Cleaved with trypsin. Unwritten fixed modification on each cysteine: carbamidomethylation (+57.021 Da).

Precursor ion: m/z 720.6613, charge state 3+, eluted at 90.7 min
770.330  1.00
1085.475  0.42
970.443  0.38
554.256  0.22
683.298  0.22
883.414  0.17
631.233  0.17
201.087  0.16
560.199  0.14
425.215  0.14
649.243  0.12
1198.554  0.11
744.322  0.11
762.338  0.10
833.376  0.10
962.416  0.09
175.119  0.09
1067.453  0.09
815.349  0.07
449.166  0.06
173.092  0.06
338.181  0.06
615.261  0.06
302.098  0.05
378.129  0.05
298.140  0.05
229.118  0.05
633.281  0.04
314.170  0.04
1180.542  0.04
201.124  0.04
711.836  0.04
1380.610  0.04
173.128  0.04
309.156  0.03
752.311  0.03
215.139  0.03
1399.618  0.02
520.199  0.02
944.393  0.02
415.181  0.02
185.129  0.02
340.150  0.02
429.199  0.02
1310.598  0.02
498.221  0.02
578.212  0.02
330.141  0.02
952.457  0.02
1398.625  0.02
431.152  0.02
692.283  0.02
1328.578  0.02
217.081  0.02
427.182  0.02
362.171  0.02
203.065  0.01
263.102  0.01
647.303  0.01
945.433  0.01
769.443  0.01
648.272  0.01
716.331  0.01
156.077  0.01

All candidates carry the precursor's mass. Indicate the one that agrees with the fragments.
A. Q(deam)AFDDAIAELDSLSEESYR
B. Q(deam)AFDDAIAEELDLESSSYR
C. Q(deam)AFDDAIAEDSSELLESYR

Q(deam)AFDDAIAELDSLSEESYR, listed as A. Matched b and y ion counts: 17 for A, 11 for B and 12 for C.

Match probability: 99%
Peak labels: a2+ at 173.092; int(SL-CO) at 173.128; y1+ at 175.119; int(AI) at 185.129; b2+ at 201.087; int(SL) at 201.124; int(DS) at 203.065; int(SE) at 217.081; int(LD) at 229.118; int(FD) at 263.102; int(DDA) at 302.098; int(IAE) at 314.170; b3-H2O+ at 330.141; y2+ at 338.181; int(FDD) at 378.129; int(DDAI) at 415.181; y3+ at 425.215; int(AELD) at 429.199; int(AFDD) at 449.166; y4+ at 554.256; b5-H2O+ at 560.199; b5+ at 578.212; b6-H2O+ at 631.233; b6+ at 649.243; y5+ at 683.298; b7-H2O+ at 744.322; y6-H2O+ at 752.311; b7+ at 762.338; y6+ at 770.330; b8-H2O+ at 815.349; b8+ at 833.376; y7+ at 883.414; b9-H2O+ at 944.393; b9+ at 962.416; y8+ at 970.443; y9-H2O+ at 1067.453; y9+ at 1085.475; y10-H2O+ at 1180.542; y10+ at 1198.554; y12-H2O+ at 1380.610; y12+ at 1398.625; y12+ M+1 at 1399.618